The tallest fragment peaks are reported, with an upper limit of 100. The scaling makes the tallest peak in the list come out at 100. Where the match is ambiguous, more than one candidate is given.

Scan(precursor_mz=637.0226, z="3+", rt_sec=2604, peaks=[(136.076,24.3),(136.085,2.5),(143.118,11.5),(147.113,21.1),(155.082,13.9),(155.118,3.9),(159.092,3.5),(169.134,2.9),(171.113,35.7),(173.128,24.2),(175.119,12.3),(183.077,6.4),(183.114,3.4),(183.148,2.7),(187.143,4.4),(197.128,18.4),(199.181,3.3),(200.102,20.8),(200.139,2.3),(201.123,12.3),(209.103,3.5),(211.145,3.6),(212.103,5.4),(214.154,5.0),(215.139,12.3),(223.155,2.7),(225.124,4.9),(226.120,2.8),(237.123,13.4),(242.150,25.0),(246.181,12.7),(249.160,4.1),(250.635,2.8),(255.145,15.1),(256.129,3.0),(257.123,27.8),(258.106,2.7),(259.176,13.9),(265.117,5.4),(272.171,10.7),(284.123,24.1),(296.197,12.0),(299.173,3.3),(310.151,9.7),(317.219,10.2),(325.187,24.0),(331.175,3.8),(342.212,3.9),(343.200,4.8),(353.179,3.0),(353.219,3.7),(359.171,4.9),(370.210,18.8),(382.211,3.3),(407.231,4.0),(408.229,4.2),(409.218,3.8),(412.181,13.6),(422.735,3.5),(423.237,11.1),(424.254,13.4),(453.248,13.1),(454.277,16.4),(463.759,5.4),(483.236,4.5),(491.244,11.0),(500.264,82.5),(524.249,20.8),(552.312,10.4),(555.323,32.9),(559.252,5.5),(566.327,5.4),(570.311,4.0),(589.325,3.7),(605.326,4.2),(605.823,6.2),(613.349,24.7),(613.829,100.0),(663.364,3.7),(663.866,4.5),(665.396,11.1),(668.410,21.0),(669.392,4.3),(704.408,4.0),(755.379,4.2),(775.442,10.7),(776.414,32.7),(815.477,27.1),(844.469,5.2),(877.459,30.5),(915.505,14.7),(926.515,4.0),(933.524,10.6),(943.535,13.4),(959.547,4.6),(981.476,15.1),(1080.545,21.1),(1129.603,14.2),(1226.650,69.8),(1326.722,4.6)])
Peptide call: LGAQLTVPGEQFLTHAVK 99%
Mods: none
Formula: C87H141N23O25
Precursor error: -0.5 ppm
Matched intensity: 47%
Source protein: LysR family transcriptional regulator (A6E75_11230, A0A2T9QF80)
Position in protein: 63-80
Order not shown by the fragments: L1-G2, L5-T6, G9-E10
Fragment assignments: 147.113 (y1 +K), 246.181 (y2 +V), 317.219 (y3 +A), 454.277 (y4 +H), 555.323 (y5 +T), 668.410 (y6 +L), 815.477 (y7 +F), 943.535 (y8 +Q), 1129.603 (y10 +GE), 1226.650 (y11 +P), 613.829 (y11^2+), 663.364 (y12^2+ +V), 171.113 (b2 +LG), 242.150 (b3 +A), 370.210 (b4 +Q), 926.515 (y8-17), 463.759 (y8-17^2+), 353.179 (b4-17), 566.327 (b6-18), 665.396 (b7-18), 143.118 (a2), 214.154 (a3), 342.212 (a4), 257.123 (int(GAQ)), 284.123 (int(PGE)), 310.151 (int(THA)), 325.187 (int(QLT-18)), 343.200 (int(QLT)), 409.218 (int(THAV)), 412.181 (int(PGEQ)), 423.237 (int(LTHA)), 559.252 (int(PGEQF)), 663.866 (y12^2+ isotope)

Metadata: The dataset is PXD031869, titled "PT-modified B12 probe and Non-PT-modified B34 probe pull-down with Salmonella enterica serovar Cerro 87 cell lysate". This sample is of Salmonella enterica subsp. enterica serovar Cerro origin. Pull-down of proteins from Salmonella enterica serovar Cerro 87 lysate using biotinylated DNA probes with or without phosphorothioate (PT) modification. The design compares proteins bound to the PT-modified probe (B12) with those bound to the non-PT probe (B34), which has the same sequence. Recorded for this sample: strain: Cerro 87; material: cell lysate pull-down; medium: LB; treatment: PT-modified DNA probe B12 pull-down. The protease used was trypsin. Recorded on Q Exactive.